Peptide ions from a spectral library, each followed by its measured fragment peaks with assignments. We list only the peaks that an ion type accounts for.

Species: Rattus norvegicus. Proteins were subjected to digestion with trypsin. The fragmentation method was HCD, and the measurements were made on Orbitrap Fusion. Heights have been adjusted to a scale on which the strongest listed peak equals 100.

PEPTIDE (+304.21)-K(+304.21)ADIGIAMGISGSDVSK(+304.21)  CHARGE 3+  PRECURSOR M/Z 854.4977
187.108	5.5 int VS
260.106	4.9 int AMG
305.214	21.3 cleaved tag
347.120	7.6 int SGSD
369.262	7.0 b1++
404.780	6.5 b2++
451.320	48.8 y1
462.294	84.6 b3++
518.836	18.9 b4++
538.352	86.4 y2
547.347	100.0 b5++
603.889	76.9 b6++
637.420	36.4 y3
639.407	93.3 b7++
704.927	26.4 b8++
733.438	67.4 b9++
737.518	10.3 b1
752.447	14.3 y4
789.981	6.4 b10++
790.481	9.7 b10++ isotope
808.552	5.0 b2
824.488	4.8 b11-H2O++
839.479	13.7 y5
896.500	29.2 y6
923.580	17.0 b3
963.037	7.3 b14++
965.523	5.2 y7-H2O
983.532	38.0 y7
1036.667	4.9 b4
1093.686	13.7 b5
1096.619	5.7 y8
1153.638	14.0 y9
1206.769	9.2 b6
1277.810	6.1 b7
1284.677	6.9 y10
1285.683	7.3 y10 isotope
1355.713	8.3 y11
Est. probability: 0.99

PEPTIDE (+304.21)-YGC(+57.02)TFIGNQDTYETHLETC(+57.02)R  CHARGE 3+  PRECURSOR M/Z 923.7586
120.081	82.8 imm. F
136.075	18.1 imm. Y
175.119	26.3 y1
239.114	12.3 int TH
244.092	10.3 int QD
251.150	9.5 int HL
305.214	17.1 cleaved tag
318.123	8.2 y2-NH3
335.149	12.3 y2
352.198	7.5 int THL
408.194	25.5 y6++
436.197	41.6 y3
440.282	10.3 a1
468.277	39.1 b1
514.234	9.1 y8-H2O++
525.299	34.0 b2
565.239	48.9 y4
646.289	8.7 y10-H2O++
657.334	13.3 a3
678.323	56.2 y5
685.329	50.4 b3
758.381	13.5 a4
768.366	33.1 b4-H2O
786.377	100.0 b4
815.382	46.4 y6
905.449	40.1 a5
915.433	23.6 b5-H2O
916.430	50.3 y7
933.445	93.4 b5
1027.462	12.4 y8-H2O
1045.472	34.3 y8
1046.529	30.7 b6
1103.551	16.4 b7
1208.533	22.3 y9
1217.592	10.0 b8
1309.582	30.5 y10
1424.610	16.2 y11
Est. probability: 0.99

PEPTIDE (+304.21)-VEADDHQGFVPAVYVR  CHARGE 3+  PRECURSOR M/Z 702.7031
120.081	6.8 imm. F
136.076	8.1 imm. Y
158.092	9.8 y1-NH3
169.097	16.6 int PA
175.119	46.1 y1
225.098	12.1 int DH-CO
235.144	9.5 int VY-CO
253.093	17.8 int DH
257.161	7.5 y2-NH3
263.139	8.2 int VY
266.125	9.1 int HQ
268.166	32.3 int VPA
274.187	6.1 y2
305.214	8.7 cleaved tag
333.156	12.8 int QGF
376.288	8.4 a1
381.152	5.7 int DHQ
404.283	28.0 b1
420.224	10.8 y3-NH3
431.229	15.2 int PAVY
437.251	9.0 y3
486.241	27.3 b6++
530.297	7.7 int PAVYV
533.325	19.1 b2
536.319	5.2 y4
550.271	30.3 b7++
578.781	42.5 b8++
604.363	10.2 b3
607.356	7.6 y5
652.315	13.6 b9++
687.383	11.7 y6-NH3
704.409	100.0 y6
719.390	32.3 b4
803.477	27.0 y7
834.416	98.6 b5
950.546	17.7 y8
971.475	10.5 b6
1007.567	82.6 y9
1118.600	17.1 y10-NH3
1135.625	30.6 y10
1272.682	6.0 y11
Est. probability: 0.99

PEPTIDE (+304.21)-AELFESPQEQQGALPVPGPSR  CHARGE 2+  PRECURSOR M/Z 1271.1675
175.119	19.9 y1
226.118	6.1 int PQ
257.124	4.6 int QQ
305.215	29.5 cleaved tag
342.178	8.4 y3-NH3
348.257	23.0 a1
355.162	5.3 int PQE
359.204	11.0 y3
376.252	63.9 b1
399.199	6.2 y4-NH3
477.299	11.1 a2
483.219	6.6 int PQEQ
495.267	4.8 y5-H2O
496.251	45.7 y5-NH3
505.294	96.8 b2
513.278	100.0 y5
590.384	14.9 a3
618.378	62.8 b3
709.399	72.0 y7
737.452	14.6 a4
765.447	44.3 b4
822.484	15.4 y8
866.496	5.1 a5
894.489	58.0 b5
950.541	17.3 y10
953.524	8.5 a6
963.512	10.3 b6-H2O
981.520	44.3 b6
1078.597	11.6 y11
1262.657	5.5 precursor-NH3++
1335.678	6.2 b9
1463.737	6.4 b10
1560.811	38.3 y15
1647.842	25.4 y16
1923.955	4.9 y18
Est. probability: 0.99